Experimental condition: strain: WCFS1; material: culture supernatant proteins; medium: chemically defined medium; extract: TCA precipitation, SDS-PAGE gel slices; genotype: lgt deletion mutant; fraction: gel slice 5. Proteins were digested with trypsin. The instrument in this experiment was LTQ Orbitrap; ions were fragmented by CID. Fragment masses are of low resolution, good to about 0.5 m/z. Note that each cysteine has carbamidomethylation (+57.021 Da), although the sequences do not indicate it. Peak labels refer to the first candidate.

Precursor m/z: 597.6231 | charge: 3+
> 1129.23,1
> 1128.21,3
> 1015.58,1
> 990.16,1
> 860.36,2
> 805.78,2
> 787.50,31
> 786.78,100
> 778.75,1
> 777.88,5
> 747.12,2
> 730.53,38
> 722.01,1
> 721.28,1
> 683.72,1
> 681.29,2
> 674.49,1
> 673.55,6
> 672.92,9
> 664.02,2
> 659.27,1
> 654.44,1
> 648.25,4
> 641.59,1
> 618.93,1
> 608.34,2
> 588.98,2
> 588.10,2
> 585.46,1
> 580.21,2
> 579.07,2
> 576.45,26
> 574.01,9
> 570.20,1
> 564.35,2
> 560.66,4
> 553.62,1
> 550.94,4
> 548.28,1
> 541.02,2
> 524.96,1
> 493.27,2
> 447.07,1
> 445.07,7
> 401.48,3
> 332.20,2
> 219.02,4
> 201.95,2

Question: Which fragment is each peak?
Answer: [(445.07, "y5"), (401.48, "y8++"), (608.34, "y12++"), (672.92, "y13++"), (730.53, "y14++"), (786.78, "y15++"), (574.01, "y16+++"), (219.02, "b2"), (332.20, "b3"), (576.45, "b5"), (777.88, "y15-H2O++")]

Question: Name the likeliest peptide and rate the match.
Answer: AM(+15.99)LDEDDALKLDGPSGK
Chance of being right: 99%
Competing matches: -

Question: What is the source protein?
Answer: Maltodextrin-binding protein (mdxE, F9USY7), residues 72 to 88.

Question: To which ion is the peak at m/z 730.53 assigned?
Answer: The ion y14++ accounts for m/z 730.53: the last 14 residues (DEDDALKLDGPSGK), charge 2+.

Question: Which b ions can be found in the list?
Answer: b2, b3 and b5.

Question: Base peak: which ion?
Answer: The peak at m/z 786.78 belongs to y15++, i.e. the last 15 residues (LDEDDALKLDGPSGK), charge 2+.